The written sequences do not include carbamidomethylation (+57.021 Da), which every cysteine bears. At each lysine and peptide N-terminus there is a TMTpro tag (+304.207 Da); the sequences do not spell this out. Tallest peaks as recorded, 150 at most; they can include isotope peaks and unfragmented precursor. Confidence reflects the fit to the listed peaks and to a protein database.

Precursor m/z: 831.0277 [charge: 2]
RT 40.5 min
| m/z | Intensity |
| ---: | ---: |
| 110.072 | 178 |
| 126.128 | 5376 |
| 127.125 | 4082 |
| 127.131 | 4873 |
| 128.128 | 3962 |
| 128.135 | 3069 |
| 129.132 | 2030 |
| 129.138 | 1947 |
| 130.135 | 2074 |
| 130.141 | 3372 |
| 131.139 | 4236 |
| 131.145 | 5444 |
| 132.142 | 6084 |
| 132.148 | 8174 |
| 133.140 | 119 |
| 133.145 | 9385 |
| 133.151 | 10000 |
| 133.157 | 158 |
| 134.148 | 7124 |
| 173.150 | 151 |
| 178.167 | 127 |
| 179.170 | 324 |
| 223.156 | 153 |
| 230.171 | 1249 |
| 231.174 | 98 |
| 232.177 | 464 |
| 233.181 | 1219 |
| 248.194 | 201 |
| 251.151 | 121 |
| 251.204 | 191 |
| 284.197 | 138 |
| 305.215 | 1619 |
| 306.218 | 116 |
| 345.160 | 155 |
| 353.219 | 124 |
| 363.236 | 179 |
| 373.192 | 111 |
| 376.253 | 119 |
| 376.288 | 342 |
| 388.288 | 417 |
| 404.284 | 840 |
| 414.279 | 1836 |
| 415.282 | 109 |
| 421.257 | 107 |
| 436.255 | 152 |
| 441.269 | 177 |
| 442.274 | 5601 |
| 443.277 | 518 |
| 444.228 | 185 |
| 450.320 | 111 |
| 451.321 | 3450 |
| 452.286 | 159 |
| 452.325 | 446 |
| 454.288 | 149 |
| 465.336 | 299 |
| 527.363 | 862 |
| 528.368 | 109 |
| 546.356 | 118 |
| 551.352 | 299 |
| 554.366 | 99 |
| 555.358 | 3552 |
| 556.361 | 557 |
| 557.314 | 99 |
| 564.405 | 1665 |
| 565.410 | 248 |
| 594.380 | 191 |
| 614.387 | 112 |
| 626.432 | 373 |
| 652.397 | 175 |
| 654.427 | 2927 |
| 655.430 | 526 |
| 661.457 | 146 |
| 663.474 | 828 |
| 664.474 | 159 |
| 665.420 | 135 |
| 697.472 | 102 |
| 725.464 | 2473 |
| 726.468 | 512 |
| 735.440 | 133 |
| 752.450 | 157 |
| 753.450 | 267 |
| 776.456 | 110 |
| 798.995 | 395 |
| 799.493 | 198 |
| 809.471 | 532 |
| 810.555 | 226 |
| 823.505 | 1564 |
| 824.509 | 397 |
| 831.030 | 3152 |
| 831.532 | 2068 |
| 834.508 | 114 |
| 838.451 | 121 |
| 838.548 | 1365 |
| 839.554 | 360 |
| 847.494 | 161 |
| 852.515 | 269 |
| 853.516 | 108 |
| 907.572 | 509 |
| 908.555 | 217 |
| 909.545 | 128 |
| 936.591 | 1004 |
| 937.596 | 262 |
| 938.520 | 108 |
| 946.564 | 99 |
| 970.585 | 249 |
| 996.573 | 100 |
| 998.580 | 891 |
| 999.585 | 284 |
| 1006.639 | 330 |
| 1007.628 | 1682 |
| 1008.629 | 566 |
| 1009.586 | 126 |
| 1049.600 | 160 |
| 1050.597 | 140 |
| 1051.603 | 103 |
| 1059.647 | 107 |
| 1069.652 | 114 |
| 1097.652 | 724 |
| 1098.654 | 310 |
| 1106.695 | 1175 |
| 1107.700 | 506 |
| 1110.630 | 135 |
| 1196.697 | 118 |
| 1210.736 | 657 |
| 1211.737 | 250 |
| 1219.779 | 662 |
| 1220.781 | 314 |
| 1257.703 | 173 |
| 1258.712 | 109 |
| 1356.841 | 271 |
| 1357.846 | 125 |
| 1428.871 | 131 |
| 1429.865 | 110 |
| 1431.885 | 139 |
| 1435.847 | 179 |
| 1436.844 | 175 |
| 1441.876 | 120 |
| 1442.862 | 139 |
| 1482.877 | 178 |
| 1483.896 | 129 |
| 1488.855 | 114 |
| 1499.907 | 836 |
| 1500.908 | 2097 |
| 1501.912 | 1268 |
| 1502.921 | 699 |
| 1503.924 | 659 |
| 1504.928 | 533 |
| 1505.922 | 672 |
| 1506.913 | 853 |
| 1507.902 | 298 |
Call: HIVALCVLK (prob. 99%)
Modified residues: only the fixed ones
Error: +3.2 ppm
Explained intensity: 85%
Bonds covered: 8 of 8
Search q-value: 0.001
Protein's organism: Homo sapiens
Specificity: one end was not made by the enzyme
Stretches of unproven order: none
Fragment assignments:
451.321 y1+
564.405 y2+
663.474 y3+
823.505 y4+
936.591 y5+
1007.628 y6+
1106.695 y7+
1219.779 y8+
442.274 b1+
555.358 b2+
654.427 b3+
725.464 b4+
363.236 b4++
838.548 b5+
998.580 b6+
1097.652 b7+
1210.736 b8+
414.279 a1+
527.363 a2+
626.432 a3+
697.472 a4+
810.555 a5+
970.585 a6+
1069.652 a7+
831.030 precursor++
284.197 internal IVA
345.160 internal ALC
373.192 internal LCV
444.228 internal VALC
110.072 H immonium
305.215 cleaved tag
126.128 tag reporter
127.125 tag reporter
127.131 tag reporter
128.128 tag reporter
128.135 tag reporter
129.132 tag reporter
129.138 tag reporter
130.135 tag reporter
130.141 tag reporter
131.139 tag reporter
131.145 tag reporter
132.142 tag reporter
132.148 tag reporter
133.140 tag reporter
133.145 tag reporter
133.151 tag reporter
133.157 tag reporter
134.148 tag reporter
306.218 cleaved tag isotope
415.282 a1+ isotope
443.277 b1+ isotope
452.325 y1+ isotope
528.368 a2+ isotope
556.361 b2+ isotope
565.410 y2+ isotope
655.430 b3+ isotope
664.474 y3+ isotope
726.468 b4+ isotope
824.509 y4+ isotope
831.532 precursor++ isotope
839.554 b5+ isotope
937.596 y5+ isotope
999.585 b6+ isotope
1008.629 y6+ isotope
1098.654 b7+ isotope
1107.700 y7+ isotope
1211.737 b8+ isotope
1220.781 y8+ isotope

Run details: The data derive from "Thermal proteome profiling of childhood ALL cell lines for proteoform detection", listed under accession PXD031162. Sample origin: Homo sapiens. Conditions of this sample: material: cells; health: childhood B cell precursor acute lymphoblastic leukemia; extract: soluble protein after heat treatment; fraction: 56. Proteolysis was carried out with trypsin. How were the spectra acquired? On Q Exactive HF, using HCD.